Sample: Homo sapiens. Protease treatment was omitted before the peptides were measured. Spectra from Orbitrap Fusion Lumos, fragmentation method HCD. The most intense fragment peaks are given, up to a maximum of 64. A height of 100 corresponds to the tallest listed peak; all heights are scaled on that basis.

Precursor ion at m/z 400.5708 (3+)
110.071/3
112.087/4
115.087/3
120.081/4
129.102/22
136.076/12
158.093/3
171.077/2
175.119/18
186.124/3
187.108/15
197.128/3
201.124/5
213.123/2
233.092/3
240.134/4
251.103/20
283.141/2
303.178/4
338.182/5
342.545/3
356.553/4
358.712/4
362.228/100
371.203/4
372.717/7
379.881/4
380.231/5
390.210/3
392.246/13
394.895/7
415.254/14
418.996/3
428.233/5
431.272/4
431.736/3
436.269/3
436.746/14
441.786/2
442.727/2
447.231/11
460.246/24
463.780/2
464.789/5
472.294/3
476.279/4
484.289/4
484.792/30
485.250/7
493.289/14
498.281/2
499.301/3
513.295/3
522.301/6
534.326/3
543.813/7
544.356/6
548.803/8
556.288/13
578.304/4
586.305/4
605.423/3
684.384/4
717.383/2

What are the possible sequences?
DVRILRGSQR
Probability correct: 99%

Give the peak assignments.
112.09 (imm R-NH3), 158.09 (y1-NH3), 175.12 (y1), 187.11 (a2), 303.18 (y2), 358.71 (y6 2+), 362.23 (y9 3+), 371.20 (b3), 390.21 (y3), 394.90 (precursor-NH3 3+), 415.25 (y7 2+), 447.23 (y4), 484.29 (b4), 484.79 (y8-NH3 2+), 513.30 (b9 2+), 534.33 (y9-NH3 2+), 586.31 (y5-NH3)